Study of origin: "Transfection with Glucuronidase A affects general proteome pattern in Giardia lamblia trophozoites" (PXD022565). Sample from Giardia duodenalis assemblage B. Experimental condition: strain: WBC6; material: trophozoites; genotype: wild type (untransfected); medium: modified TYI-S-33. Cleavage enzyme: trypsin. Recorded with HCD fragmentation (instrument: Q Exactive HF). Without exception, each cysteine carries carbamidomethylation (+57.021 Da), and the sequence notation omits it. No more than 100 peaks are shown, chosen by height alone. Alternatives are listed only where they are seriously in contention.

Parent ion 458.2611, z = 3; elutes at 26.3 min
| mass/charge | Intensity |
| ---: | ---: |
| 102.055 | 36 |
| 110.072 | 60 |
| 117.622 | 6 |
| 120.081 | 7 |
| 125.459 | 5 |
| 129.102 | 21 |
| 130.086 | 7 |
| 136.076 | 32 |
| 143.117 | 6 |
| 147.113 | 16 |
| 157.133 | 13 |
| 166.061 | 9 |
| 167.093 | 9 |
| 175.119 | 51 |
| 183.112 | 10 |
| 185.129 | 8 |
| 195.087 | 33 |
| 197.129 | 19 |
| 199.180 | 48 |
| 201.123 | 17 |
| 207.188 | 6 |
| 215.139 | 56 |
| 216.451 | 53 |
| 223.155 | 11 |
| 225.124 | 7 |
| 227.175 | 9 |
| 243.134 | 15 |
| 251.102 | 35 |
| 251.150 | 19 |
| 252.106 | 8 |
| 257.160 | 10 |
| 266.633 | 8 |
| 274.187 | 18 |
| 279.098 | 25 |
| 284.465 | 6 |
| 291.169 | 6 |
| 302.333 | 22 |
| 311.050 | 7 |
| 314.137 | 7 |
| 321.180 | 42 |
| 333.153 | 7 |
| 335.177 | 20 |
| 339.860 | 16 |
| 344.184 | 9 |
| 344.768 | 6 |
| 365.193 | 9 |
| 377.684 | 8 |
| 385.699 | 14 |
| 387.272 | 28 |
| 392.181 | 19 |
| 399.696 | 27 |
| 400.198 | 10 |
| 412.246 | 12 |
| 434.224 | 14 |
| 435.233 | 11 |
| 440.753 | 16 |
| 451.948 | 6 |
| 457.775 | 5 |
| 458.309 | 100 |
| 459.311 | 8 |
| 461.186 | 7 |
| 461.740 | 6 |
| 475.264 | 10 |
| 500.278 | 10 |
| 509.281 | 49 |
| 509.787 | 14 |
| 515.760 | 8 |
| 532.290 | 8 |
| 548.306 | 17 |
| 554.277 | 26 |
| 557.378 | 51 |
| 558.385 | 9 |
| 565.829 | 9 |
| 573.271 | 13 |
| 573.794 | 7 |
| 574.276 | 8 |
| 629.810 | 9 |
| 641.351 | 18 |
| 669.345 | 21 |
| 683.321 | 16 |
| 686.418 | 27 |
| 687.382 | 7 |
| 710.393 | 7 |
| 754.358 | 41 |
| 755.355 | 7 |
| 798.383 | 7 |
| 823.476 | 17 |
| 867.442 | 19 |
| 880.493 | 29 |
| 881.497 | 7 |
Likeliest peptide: ELLHGHEVALVR
Estimated confidence: 99%
Cleavages seen: 9 of 11
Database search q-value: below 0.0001
Observed mass: 1371.761 Da
Stretches of unproven order: E1-L2, V8-A9
Assigned peaks:
175.119 → y1
274.187 → y2
387.272 → y3
557.378 → y5
686.418 → y6
823.476 → y7
412.246 → y7^2
880.493 → y8
440.753 → y8^2
509.281 → y9^2
339.860 → y9^3
565.829 → y10^2
243.134 → b2
344.184 → b6^2
257.160 → y2-NH3
500.278 → y9-H2O^2
225.124 → b2-H2O
475.264 → b4-H2O
532.290 → b5-H2O
669.345 → b6-H2O
335.177 → b6-H2O^2
798.383 → b7-H2O
399.696 → b7-H2O^2
102.055 → a1
215.139 → a2
157.133 → int. AL-CO
167.093 → int. HG-CO
185.129 → int. AL
195.087 → int. HG
199.180 → int. LL-CO
223.155 → int. LH-CO
227.175 → int. LL
251.150 → int. LH
461.186 → int. HGHE
110.072 → imm H
400.198 → b7-H2O^2 iso1
509.787 → y9^2 iso1
558.385 → y5 iso1
881.497 → y8 iso1